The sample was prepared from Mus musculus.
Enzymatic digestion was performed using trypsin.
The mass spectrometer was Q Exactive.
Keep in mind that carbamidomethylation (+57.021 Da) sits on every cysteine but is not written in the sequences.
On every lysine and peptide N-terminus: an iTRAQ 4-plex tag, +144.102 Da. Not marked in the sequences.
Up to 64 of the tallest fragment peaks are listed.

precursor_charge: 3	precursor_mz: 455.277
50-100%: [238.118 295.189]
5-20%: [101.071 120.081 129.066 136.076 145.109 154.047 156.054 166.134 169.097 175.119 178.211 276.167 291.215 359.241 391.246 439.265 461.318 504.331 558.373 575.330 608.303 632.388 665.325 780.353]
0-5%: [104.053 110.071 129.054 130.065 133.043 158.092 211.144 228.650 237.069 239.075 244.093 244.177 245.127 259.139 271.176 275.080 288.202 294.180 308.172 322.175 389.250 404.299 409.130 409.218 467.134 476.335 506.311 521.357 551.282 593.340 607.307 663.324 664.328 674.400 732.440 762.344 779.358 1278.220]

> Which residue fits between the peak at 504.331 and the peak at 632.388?
Subtraction gives 128.057, which matches the residue mass of glutamine (Q) (128.059).

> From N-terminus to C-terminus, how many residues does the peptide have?
10 residues long.

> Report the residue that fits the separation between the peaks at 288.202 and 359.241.
They sit 71.039 apart, and that matches alanine (A) (residue mass 71.037).

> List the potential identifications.
VFLQYLPAIR
Confidence: very high
Also possible: none found

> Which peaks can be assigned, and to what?
101.071 [Imm-Q], 120.081 [Imm-F], 136.076 [Imm-Y], 145.109 [tag ion], 158.092 [y1-NH3], 175.119 [y1], 228.650 [y4++], 244.177 [b1], 271.176 [y2-NH3], 288.202 [y2], 359.241 [y3], 391.246 [b2], 439.265 [y4-NH3], 476.335 [a3], 504.331 [b3], 632.388 [b4], 732.440 [y6]

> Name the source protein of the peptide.
Guanine nucleotide-binding protein subunit alpha-13 (Gna13, P27601), residues 141 to 150.

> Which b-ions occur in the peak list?
b1, b2, b3 and b4.